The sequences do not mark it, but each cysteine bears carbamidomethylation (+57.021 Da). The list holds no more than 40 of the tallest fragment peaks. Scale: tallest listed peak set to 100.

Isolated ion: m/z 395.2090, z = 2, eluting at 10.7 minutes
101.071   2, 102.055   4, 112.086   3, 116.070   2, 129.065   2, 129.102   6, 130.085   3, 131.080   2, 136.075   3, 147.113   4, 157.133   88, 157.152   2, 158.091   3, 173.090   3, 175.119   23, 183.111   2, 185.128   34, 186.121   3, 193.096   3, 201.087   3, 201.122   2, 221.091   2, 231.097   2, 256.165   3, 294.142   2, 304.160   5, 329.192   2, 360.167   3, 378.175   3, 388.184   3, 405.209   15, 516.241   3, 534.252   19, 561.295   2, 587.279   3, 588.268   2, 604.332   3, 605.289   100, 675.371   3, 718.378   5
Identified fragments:
175.119 y1+ +R
304.160 y2+ +E
405.209 y3+ +T
534.252 y4+ +E
605.289 y5+ +A
718.378 y6+ +L
185.128 b2+ +AL
256.165 b3+ +A
158.091 y1-NH3+
388.184 y3-NH3+
516.241 y4-H2O+
587.279 y5-H2O+
588.268 y5-NH3+
294.142 y5-H2O++
157.133 a2+
173.090 int. AE-CO
201.087 int. AE
231.097 int. ET
102.055 immonium E
112.086 immonium R-NH3
Best hit: ALAETER
Est. probability: 99%
Error: +0.8 ppm; Backbone bonds with an ion: 6 of 6; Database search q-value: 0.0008; Observed mass: 788.403 Da; Residues the ladder does not order: none

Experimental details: Organism(s): Marchantia polymorpha. The proteins underwent trypsin digestion. Run on Q Exactive Plus, fragmented with HCD.